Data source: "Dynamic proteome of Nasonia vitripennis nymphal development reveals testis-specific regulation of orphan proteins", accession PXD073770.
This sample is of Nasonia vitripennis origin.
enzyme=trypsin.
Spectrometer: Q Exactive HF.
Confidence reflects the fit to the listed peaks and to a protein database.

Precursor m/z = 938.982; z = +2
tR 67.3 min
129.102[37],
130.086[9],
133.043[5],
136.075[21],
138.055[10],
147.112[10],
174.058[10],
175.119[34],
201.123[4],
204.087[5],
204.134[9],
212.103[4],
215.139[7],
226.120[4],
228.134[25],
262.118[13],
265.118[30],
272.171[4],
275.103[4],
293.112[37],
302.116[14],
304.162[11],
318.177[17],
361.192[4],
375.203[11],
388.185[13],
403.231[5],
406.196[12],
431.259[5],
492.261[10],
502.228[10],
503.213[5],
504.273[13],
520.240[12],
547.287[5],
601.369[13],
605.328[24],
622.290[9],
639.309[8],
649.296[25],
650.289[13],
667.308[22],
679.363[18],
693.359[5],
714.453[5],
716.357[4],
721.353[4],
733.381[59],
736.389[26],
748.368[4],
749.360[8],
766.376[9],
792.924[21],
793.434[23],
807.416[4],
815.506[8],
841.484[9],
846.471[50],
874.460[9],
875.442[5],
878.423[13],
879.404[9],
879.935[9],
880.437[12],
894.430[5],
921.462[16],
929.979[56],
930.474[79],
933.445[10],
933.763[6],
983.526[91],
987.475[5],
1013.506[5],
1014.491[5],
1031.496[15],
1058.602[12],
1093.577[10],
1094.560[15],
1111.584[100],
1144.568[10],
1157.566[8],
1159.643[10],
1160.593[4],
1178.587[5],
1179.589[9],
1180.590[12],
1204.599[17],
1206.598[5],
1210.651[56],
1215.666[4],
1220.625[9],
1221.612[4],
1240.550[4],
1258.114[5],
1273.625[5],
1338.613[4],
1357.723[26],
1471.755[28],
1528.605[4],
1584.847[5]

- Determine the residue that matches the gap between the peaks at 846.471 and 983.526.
  Gap of 137.055 observed, consistent with residue mass 137.059 for histidine (H).

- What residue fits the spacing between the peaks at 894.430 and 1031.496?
  Observed 137.066, residue mass 137.059, matched to histidine (H).

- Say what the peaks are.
    136.075 immonium Y
  175.119 y1
  201.123 internal TV
  228.134 internal LN
  262.118 internal NF
  265.118 a2
  275.103 b2-H2O
  293.112 b2
  304.162 y2
  375.203 internal LNF
  388.185 b3-H2O
  403.231 y3
  406.196 b3
  492.261 y8(2+)
  502.228 b4-H2O
  503.213 b4-NH3
  504.273 y4
  520.240 b4
  547.287 y9-H2O(2+)
  605.328 y5
  639.309 a5
  649.296 b5-H2O
  650.289 b5-NH3
  667.308 b5
  679.363 y11(2+)
  716.357 y6-NH3
  733.381 y6
  736.389 y12(2+)
  748.368 b6-H2O
  766.376 b6
  792.924 y13(2+)
  846.471 y7
  874.460 y14(2+)
  894.430 b7
  929.979 p-H2O(2+)
  930.474 p-NH3(2+)
  983.526 y8
  1031.496 b8
  1093.577 y9-H2O
  1094.560 y9-NH3
  1111.584 y9
  1144.568 b9
  1210.651 y10
  1357.723 y11
  1471.755 y12
  1584.847 y13

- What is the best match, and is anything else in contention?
  EYLNFVQHIQTTVER
Assignment confidence: 0.99

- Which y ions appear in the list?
  y1, y2, y3, y4, y5, y6, y7, y8, y9, y10, y11, y12, y13 and y14.